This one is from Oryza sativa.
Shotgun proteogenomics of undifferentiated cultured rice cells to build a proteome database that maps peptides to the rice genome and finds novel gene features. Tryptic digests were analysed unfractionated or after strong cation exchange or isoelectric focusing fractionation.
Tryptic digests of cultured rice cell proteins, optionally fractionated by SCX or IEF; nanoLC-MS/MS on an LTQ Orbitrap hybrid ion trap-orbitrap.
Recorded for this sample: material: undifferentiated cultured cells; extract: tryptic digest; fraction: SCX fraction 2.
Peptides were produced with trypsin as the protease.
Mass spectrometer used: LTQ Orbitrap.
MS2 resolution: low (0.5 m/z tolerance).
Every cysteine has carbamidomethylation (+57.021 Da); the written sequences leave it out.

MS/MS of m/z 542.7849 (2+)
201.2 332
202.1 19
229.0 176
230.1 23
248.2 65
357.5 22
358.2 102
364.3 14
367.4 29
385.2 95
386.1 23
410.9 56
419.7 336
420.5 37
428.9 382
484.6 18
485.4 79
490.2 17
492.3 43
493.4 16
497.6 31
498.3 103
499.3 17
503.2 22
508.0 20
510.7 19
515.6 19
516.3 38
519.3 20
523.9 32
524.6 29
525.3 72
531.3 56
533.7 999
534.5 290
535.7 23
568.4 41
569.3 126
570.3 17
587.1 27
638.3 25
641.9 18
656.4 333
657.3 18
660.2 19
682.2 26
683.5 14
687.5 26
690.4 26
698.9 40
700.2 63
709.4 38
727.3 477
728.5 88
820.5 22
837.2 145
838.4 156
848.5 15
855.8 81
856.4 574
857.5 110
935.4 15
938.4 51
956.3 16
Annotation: 201.2 a2, 229.0 b2, 248.2 y2, 358.2 b3, 385.2 y3, 386.1 y3 isotope, 428.9 y8++, 485.4 y9++, 498.3 y4, 499.3 y4 isotope, 516.3 b5, 533.7 precursor-H2O++, 569.3 y5, 570.3 y5 isotope, 638.3 y6-H2O, 656.4 y6, 657.3 y6 isotope, 700.2 b7, 709.4 y7-H2O, 727.3 y7, 728.5 y7 isotope, 838.4 y8-H2O, 856.4 y8, 857.5 y8 isotope, 938.4 b9
Putative peptide: DIEASALHTK, firm, 99%
Formula: C46H77N13O17; Explained intensity: 71%; Bonds covered: 9 of 9; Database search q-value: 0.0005; Order not fixed by the main ion series: none